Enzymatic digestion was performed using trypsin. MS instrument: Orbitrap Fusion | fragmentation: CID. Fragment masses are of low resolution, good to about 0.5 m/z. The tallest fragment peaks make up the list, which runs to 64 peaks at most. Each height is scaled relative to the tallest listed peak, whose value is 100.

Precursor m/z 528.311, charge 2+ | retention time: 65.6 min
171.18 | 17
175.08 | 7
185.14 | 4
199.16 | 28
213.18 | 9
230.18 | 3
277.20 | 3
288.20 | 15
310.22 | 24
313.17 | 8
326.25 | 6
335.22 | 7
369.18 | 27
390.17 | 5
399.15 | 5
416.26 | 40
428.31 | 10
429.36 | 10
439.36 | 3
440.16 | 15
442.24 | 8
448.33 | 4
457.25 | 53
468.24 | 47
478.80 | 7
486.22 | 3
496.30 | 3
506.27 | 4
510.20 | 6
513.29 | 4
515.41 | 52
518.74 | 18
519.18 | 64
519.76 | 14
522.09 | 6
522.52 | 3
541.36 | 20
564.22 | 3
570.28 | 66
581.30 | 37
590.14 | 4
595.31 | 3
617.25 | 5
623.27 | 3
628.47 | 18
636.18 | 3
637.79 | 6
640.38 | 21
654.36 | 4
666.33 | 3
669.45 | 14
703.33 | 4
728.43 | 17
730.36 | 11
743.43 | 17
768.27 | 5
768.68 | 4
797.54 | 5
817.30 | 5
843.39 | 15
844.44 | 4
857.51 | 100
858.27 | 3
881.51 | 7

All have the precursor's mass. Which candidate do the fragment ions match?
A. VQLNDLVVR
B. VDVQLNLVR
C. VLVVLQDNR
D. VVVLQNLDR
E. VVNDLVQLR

E, namely VVNDLVQLR. Match counts for b and y ions: 5 for A, 5 for B, 5 for C, 6 for D and 16 for E.

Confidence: 0.99
Explained peaks:
175.08 y1
288.20 y2
416.26 y3
515.41 y4
628.47 y5
743.43 y6
857.51 y7
478.80 y8++
199.16 b2
313.17 b3
428.31 b4
541.36 b5
640.38 b6
881.51 b8
623.27 b6-NH3
171.18 a2
513.29 a5
519.18 precursor-H2O++